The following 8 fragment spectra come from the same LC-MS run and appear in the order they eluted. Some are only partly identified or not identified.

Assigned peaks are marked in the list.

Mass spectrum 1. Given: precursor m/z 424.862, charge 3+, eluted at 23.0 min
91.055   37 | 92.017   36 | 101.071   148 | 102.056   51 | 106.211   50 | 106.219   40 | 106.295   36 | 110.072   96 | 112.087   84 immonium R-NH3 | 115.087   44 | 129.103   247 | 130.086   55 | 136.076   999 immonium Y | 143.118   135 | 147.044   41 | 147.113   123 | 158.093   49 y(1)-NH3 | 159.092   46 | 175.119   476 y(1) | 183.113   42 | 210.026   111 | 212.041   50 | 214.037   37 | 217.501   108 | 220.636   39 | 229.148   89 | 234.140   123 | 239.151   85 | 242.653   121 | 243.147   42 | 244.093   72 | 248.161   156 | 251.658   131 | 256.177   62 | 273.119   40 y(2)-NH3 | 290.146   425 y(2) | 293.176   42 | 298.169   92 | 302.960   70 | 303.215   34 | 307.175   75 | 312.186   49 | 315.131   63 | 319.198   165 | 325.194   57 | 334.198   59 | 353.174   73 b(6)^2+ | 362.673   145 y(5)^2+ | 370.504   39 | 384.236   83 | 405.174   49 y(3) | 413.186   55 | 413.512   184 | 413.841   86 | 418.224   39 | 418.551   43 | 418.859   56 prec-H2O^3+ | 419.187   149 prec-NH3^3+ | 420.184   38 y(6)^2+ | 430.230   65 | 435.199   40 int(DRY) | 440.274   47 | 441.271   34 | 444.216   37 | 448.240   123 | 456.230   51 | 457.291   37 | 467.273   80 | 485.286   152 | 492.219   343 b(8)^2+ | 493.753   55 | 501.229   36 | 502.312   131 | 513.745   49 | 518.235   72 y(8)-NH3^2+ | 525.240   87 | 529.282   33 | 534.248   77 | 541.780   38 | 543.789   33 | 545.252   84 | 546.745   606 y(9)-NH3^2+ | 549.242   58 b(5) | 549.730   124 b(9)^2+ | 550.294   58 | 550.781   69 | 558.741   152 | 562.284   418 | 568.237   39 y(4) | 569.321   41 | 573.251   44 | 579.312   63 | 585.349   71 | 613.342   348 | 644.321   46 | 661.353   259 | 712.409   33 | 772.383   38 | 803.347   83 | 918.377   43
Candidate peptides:
#1 YGGRDRYDDR	99%
Calculated monoisotopic mass: 1271.5643 Da
Stretches of unproven order: Y1-R4
Probable co-eluting peptide: VRQTQVNEATK [z=3] - y(1) (147.113), y(2) (248.161), b(2) (256.177), y(3) (319.198), b(3) (384.236), y(4) (448.240), b(4) (485.286), y(5) (562.284), b(5) (613.342), y(6) (661.353), b(6) (712.409)

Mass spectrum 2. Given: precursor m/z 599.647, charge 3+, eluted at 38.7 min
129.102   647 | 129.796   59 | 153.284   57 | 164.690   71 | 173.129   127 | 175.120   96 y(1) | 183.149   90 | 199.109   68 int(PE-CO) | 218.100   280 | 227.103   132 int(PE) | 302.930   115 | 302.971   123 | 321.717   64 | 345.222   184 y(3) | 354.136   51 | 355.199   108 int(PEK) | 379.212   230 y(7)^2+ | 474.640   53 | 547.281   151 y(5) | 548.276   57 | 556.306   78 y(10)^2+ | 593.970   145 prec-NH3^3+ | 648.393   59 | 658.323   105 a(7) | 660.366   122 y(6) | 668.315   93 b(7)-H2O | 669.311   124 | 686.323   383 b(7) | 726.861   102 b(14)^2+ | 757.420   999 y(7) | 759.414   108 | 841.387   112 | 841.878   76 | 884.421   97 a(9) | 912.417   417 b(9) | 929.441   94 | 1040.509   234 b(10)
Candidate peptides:
#1 REGQAGSPEKPLSDLGR	90%
Calculated monoisotopic mass: 1795.9177 Da
Stretches of unproven order: R1-S7, P8-E9, S13-D14, L15-G16

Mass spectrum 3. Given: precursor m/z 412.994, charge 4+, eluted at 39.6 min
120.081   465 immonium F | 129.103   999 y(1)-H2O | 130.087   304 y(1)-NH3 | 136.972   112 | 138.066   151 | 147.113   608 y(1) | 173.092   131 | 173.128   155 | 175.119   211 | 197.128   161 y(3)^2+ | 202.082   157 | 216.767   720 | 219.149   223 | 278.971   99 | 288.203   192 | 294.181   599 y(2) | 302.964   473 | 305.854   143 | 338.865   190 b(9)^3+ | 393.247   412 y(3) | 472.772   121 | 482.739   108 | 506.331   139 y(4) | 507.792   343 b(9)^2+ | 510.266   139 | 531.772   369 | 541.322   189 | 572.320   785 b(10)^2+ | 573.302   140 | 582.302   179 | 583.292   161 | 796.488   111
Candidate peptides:
#1 AKHVKHELAEIVFK	90%
Calculated monoisotopic mass: 1647.9461 Da
Stretches of unproven order: A1-A9

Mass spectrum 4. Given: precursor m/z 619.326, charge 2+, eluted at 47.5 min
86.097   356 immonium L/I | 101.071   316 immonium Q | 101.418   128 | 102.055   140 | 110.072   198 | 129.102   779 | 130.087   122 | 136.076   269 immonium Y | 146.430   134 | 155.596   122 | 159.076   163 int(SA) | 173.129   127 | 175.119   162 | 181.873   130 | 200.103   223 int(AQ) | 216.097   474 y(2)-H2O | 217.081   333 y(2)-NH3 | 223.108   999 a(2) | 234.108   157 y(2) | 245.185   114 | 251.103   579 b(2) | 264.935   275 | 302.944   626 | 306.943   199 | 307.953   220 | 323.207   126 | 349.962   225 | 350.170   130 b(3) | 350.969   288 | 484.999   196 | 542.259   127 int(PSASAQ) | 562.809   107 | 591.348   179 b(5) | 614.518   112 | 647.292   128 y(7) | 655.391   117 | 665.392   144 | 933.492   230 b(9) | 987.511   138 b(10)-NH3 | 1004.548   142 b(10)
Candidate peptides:
#1 SYVKLPSASAQS	90%
Calculated monoisotopic mass: 1236.6350 Da
Stretches of unproven order: S1-Y2, K4-L5, P6-S9, Q11-S12

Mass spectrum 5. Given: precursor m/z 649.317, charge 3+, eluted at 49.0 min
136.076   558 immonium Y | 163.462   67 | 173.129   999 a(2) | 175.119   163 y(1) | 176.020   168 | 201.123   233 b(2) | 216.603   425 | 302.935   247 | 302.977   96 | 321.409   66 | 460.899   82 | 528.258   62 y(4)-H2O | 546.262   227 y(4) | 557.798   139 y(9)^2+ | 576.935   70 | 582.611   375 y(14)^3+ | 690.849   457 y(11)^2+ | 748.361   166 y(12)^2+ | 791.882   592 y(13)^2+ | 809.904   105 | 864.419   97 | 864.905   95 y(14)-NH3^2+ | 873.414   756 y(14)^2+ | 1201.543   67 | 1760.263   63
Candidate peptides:
#1 SLYSDHELRALDENQR	90%
Calculated monoisotopic mass: 1944.9290 Da
Stretches of unproven order: S1-L2, H6-E7, L8-D12, E13-Q15

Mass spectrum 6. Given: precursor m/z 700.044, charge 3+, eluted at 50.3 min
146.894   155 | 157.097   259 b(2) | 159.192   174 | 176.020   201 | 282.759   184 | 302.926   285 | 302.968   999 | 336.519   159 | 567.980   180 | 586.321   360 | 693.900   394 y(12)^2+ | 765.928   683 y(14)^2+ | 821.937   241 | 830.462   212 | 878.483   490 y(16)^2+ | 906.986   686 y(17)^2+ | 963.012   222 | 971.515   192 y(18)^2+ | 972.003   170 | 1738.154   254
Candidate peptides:
#1 GVEGPQGSPRPPAPIQQLNR	90%
Calculated monoisotopic mass: 2097.1079 Da
Stretches of unproven order: G1-V2, P5-Q6, G7-S8, P9-R20

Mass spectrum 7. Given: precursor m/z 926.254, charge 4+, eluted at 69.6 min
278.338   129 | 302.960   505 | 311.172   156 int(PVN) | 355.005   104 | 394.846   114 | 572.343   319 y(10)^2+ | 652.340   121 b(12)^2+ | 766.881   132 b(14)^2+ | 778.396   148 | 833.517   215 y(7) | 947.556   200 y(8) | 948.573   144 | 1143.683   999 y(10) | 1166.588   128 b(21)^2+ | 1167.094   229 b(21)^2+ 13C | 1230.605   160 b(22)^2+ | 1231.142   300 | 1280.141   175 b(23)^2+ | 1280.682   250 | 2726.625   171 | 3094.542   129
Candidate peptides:
#1 IQHGWKEGNGPVTQWKGTVLDQVPVNPSLYLIK	60%

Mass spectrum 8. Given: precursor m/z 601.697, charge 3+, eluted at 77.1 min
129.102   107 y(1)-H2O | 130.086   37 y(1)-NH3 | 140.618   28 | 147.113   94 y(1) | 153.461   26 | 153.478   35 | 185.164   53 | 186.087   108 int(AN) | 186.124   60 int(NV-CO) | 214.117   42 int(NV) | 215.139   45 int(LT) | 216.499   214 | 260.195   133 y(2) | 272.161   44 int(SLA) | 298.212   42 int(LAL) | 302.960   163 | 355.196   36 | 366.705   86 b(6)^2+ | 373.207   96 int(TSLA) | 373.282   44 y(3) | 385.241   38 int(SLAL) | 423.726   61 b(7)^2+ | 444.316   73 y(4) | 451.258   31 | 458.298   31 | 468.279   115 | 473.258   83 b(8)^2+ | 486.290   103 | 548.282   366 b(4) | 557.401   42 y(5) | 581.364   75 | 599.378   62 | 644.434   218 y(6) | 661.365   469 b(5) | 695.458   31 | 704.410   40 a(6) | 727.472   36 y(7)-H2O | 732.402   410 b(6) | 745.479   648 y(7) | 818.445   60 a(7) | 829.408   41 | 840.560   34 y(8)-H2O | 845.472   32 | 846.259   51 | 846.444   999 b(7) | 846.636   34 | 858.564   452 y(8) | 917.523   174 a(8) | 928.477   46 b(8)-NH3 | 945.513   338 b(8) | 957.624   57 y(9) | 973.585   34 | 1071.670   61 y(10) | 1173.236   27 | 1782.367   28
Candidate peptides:
#1 RLYDIANVLTSLALIK	99%
Calculated monoisotopic mass: 1802.0666 Da
Stretches of unproven order: R1-D4

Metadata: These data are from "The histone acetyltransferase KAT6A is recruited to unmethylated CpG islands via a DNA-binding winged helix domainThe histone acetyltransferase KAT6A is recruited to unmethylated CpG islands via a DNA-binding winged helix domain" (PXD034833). Organism of origin: Homo sapiens. The protein sample was treated with trypsin for digestion. The instrument in this experiment was Q Exactive HF; ions were fragmented by HCD.